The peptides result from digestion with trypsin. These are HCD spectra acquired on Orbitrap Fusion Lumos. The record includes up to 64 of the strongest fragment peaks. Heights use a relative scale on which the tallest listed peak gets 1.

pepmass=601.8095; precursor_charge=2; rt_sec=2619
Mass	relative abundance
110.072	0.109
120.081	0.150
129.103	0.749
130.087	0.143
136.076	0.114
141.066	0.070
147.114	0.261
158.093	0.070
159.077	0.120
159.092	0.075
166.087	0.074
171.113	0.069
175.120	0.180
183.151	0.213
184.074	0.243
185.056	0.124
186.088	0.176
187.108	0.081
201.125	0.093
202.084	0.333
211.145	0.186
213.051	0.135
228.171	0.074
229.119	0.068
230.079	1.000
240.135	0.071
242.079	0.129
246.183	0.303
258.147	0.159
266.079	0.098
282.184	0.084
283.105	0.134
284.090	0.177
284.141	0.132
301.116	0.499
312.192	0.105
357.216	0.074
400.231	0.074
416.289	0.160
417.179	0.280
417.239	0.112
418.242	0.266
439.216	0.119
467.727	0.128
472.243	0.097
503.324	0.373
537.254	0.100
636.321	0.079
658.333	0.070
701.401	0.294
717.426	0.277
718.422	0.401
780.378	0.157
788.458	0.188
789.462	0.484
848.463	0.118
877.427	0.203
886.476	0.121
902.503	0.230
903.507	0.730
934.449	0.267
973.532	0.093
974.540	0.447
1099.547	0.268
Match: NDANADVSGIVK, probability 99%
Modified residues: none; Formula: C49H83N15O20; Calculated mass: 1201.5939 Da; Precursor mass error: +8.8 ppm; Cleavages seen: 8 of 11; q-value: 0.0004; Observed mass: 1201.604 Da; Order not shown by the fragments: N1-D2, D6-V7, G9-I10
Peaks accounted for:
230.08,b(2)
129.10,y(1)-H2O
301.12,b(3)
503.32,y(5)
202.08,a(2)
246.18,y(2)
717.43,y(7)
147.11,y(1)
902.50,y(9)
788.46,y(8)
284.09,b(3)-NH3
416.29,y(4)
258.15,SGI internal
130.09,y(1)-NH3
213.05,b(2)-NH3
283.11,b(3)-H2O
973.53,y(10)
357.22,VSGI internal
228.17,y(2)-H2O
240.14,SGI-H2O internal
Apparently also in the isolation window: VGIGPGSVC(cam)TTR/2 at m/z 602.31, with y(1) 175.12, y(5) 636.32, y(7) 780.38, y(8) 877.43, y(9) 934.45